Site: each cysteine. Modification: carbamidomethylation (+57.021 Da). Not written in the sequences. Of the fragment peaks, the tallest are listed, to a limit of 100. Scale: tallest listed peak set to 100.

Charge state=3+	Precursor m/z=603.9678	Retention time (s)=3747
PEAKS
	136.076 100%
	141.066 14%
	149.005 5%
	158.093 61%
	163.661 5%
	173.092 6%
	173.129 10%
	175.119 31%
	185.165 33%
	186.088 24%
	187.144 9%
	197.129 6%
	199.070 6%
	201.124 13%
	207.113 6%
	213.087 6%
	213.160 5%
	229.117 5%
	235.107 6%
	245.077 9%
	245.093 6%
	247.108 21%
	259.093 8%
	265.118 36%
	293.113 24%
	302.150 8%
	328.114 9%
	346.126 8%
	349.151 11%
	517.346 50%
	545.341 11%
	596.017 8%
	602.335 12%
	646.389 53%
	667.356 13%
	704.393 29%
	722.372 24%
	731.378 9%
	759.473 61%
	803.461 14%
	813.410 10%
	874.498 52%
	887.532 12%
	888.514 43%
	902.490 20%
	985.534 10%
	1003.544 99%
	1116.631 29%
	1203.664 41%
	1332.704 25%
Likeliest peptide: NAYEESLDQ(deam)LETLKR
Estimated probability: 98%
Alternative assignments: nothing close
Modifications: deamidation on Q9; Intensity explained: 73%; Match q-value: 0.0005
Interpreted peaks: 136.076 immonium Y, 1003.544 y8, 158.093 a2, 759.473 y6, 646.389 y5, 517.346 y4, 888.514 y7, 1203.664 y10, 265.118 int. YE-CO, 175.119 y1, 1116.631 y9, 1332.704 y11, 722.372 y12-H2O++, 293.113 int. YE, 186.088 b2, 201.124 int. SL, 602.335 y10++, 349.151 b3, 173.129 int. SL-CO, 985.534 y8-H2O, 731.378 y12++, 328.114 int. EES-H2O, 245.077 int. DQ(deam), 346.126 int. EES, 259.093 int. EE, 235.107 int. AY, 207.113 int. AY-CO, 229.117 int. LD

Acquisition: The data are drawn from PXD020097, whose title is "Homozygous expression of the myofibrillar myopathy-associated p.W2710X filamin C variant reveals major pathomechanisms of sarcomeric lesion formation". The sample is from Mus musculus. Experimental condition: material: soleus muscle fiber sarcoplasm, laser-microdissected; extract: tryptic digest. The peptides result from digestion with trypsin. These spectra were measured on Q Exactive.